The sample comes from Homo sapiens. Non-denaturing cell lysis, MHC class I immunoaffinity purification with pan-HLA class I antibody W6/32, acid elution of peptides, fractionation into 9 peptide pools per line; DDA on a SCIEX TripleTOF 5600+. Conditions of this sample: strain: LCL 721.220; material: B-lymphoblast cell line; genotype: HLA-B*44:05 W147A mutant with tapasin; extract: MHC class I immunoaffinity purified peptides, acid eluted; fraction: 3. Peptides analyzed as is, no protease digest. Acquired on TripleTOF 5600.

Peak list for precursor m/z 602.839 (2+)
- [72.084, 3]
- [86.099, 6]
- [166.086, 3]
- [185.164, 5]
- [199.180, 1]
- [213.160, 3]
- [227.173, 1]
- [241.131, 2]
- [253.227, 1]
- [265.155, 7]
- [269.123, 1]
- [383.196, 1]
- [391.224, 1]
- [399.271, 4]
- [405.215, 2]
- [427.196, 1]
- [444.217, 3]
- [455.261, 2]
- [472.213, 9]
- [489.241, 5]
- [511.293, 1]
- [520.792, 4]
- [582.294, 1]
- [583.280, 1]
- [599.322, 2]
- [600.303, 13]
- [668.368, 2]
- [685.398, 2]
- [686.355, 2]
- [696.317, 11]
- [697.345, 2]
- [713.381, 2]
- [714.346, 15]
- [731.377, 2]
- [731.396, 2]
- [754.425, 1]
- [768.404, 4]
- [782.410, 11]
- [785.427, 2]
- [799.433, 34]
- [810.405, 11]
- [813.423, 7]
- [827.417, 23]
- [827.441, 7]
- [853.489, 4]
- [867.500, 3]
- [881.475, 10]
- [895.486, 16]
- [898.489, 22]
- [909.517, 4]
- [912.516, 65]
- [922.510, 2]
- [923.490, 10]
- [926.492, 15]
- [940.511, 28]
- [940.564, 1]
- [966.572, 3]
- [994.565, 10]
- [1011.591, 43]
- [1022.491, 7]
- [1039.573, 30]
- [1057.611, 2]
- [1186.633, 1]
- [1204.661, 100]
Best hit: REGEKNILVF
Assignment confidence: 99%
Mods: none
Elemental formula: C54H89N15O16
Theoretical neutral mass: 1203.6612 Da
Share of listed intensity explained: 68%
Backbone bonds with an ion: 6 of 9
Precursor neutral mass: 1203.663 Da
Order taken from the database: R1-E4
Peak labels:
- [72.084, 3] unassigned
- [86.099, 6] imm L/I
- [166.086, 3] y(1)
- [185.164, 5] unassigned
- [199.180, 1] unassigned
- [213.160, 3] unassigned
- [227.173, 1] unassigned
- [241.131, 2] unassigned
- [253.227, 1] unassigned
- [265.155, 7] y(2)
- [269.123, 1] b(2)-NH3
- [383.196, 1] unassigned
- [391.224, 1] unassigned
- [399.271, 4] unassigned
- [405.215, 2] b(7)-H2O++
- [427.196, 1] unassigned
- [444.217, 3] a(4)
- [455.261, 2] unassigned
- [472.213, 9] b(4)
- [489.241, 5] unassigned
- [511.293, 1] b(9)-H2O++
- [520.792, 4] unassigned
- [582.294, 1] b(5)-H2O
- [583.280, 1] b(5)-NH3
- [599.322, 2] unassigned
- [600.303, 13] b(5)
- [668.368, 2] unassigned
- [685.398, 2] unassigned
- [686.355, 2] a(6)
- [696.317, 11] b(6)-H2O
- [697.345, 2] unassigned
- [713.381, 2] unassigned
- [714.346, 15] b(6)
- [731.377, 2] unassigned
- [731.396, 2] unassigned
- [754.425, 1] unassigned
- [768.404, 4] unassigned
- [782.410, 11] unassigned
- [785.427, 2] unassigned
- [799.433, 34] a(7)
- [810.405, 11] b(7)-NH3
- [813.423, 7] unassigned
- [827.417, 23] unassigned
- [827.441, 7] b(7)
- [853.489, 4] unassigned
- [867.500, 3] unassigned
- [881.475, 10] unassigned
- [895.486, 16] unassigned
- [898.489, 22] unassigned
- [909.517, 4] unassigned
- [912.516, 65] a(8)
- [922.510, 2] b(8)-H2O
- [923.490, 10] b(8)-NH3
- [926.492, 15] unassigned
- [940.511, 28] b(8)
- [940.564, 1] unassigned
- [966.572, 3] unassigned
- [994.565, 10] unassigned
- [1011.591, 43] a(9)
- [1022.491, 7] unassigned
- [1039.573, 30] b(9)
- [1057.611, 2] unassigned
- [1186.633, 1] unassigned
- [1204.661, 100] p